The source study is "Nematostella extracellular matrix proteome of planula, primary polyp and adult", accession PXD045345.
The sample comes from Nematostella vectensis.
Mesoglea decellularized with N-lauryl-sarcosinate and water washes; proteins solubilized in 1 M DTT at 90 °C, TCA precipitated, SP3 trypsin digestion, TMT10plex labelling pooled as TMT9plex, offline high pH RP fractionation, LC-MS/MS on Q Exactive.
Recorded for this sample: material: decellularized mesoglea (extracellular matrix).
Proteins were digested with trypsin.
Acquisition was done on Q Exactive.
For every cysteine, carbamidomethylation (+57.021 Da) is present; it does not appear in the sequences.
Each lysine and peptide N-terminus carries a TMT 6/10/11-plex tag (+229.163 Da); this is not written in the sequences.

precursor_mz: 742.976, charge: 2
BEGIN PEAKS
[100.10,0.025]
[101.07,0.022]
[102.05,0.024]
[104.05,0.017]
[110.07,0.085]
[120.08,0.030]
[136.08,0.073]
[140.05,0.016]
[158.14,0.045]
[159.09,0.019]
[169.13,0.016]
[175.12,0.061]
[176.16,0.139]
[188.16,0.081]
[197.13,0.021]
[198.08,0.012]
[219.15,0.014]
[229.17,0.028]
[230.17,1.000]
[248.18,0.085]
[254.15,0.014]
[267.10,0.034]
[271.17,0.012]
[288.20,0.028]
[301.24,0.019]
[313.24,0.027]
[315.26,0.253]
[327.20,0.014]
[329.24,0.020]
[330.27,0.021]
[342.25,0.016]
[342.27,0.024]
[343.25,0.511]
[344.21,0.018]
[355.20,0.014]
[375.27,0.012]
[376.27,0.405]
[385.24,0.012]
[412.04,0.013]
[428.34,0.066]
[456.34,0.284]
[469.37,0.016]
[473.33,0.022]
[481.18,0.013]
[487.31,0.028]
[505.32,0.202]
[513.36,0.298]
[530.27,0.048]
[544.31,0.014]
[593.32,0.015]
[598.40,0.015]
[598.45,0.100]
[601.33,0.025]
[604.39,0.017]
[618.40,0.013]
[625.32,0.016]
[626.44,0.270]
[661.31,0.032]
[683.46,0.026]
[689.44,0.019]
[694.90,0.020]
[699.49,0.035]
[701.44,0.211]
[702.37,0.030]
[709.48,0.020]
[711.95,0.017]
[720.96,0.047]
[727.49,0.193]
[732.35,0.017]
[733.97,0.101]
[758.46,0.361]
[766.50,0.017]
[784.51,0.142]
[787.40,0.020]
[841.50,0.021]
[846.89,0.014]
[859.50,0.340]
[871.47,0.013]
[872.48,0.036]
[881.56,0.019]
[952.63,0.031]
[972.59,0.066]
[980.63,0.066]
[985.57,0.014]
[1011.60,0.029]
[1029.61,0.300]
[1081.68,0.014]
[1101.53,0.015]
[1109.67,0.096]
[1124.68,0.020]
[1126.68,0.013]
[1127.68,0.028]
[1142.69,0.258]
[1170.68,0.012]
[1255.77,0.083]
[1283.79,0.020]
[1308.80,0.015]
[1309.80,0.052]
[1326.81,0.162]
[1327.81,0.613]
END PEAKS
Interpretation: LLGLTGPVEK (prob. 0.99)
Modifications: only the fixed ones
Molecular formula: C63[13C]8H123N13[15N]2O18
Monoisotopic mass: 1483.9380 Da
Cleavages seen: 9 of 9
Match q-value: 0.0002
Precursor neutral mass: 1483.937 Da
Stretches of unproven order: none
Identified fragments:
m/z 376.27: y1
m/z 505.32: y2
m/z 604.39: y3
m/z 701.44: y4
m/z 758.46: y5
m/z 859.50: y6
m/z 972.59: y7
m/z 1029.61: y8
m/z 1142.69: y9
m/z 343.25: b1
m/z 456.34: b2
m/z 513.36: b3
m/z 626.44: b4
m/z 727.49: b5
m/z 784.51: b6
m/z 881.56: b7
m/z 980.63: b8
m/z 1109.67: b9
m/z 487.31: y2-H2O
m/z 841.50: y6-H2O
m/z 1011.60: y8-H2O
m/z 1124.68: y9-H2O
m/z 709.48: b5-H2O
m/z 766.50: b6-H2O
m/z 315.26: a1
m/z 428.34: a2
m/z 598.45: a4
m/z 699.49: a5
m/z 952.63: a8
m/z 1081.68: a9
m/z 733.97: p-H2O^2
m/z 169.13: int. PV-CO
m/z 197.13: int. PV
m/z 254.15: int. GPV
m/z 355.20: int. TGPV
m/z 385.24: int. LGLT
m/z 102.05: E immonium
m/z 230.17: intact tag